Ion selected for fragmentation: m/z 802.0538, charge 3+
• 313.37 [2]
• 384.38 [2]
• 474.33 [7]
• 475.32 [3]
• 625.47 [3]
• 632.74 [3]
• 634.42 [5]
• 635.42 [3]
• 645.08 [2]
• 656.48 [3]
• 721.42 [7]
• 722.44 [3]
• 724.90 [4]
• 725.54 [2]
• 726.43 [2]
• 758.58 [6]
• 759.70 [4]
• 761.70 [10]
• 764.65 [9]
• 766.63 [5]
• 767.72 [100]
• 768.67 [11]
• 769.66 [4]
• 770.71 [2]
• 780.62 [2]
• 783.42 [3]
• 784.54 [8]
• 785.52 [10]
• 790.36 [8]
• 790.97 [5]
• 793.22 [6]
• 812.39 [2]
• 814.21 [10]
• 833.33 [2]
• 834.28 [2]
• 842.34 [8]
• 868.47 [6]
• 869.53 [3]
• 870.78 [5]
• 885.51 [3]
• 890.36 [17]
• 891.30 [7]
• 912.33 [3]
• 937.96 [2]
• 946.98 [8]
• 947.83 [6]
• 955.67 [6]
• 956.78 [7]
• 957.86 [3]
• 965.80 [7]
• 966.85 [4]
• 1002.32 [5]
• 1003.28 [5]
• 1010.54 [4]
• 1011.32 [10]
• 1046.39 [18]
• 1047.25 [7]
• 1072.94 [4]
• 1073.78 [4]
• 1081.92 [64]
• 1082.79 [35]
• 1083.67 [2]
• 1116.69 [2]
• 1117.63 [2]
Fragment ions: b3 = 313.37, b4 = 384.38, y4 = 474.33, y4 M+1 = 475.32, b6 = 625.47, y5 = 634.42, y11 2+ = 645.08, y6 = 721.42, b14 2+ = 725.54, y21 3+ or y14-H2O 2+ = 764.65, y15 2+ or b16 2+ = 842.34, y7 = 868.47, y7 M+1 = 869.53, y16 2+ = 890.36, y18 2+ = 1011.32, y19 2+ = 1046.39, y20 2+ = 1081.92, b11 = 1116.69
Likeliest peptide: LQAAQLPHTGVFGQ(+0.98)SFSC(+57.02)PSDR
Confidence: possible, 60%
Other possibilities: LQAAQLPHTGVFGQSFSC(+57.02)PSDR isolated at M+1, unlikely, 10%
The 1 Da shift has two readings: isotope or deamidation.
Neutral mass: 2403.140 Da

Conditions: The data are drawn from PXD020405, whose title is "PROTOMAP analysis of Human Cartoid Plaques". Material from Homo sapiens was analysed. The sample: material: carotid atherosclerotic plaque tissue; clinical group: carotid atherosclerosis; method: SDS-PAGE in-gel tryptic digest, label-free LC-MS/MS; fraction: gel band 4. Digestion protease: trypsin. Ion dissociation was performed by CID. The fragment scans are low resolution (about ±0.5 m/z).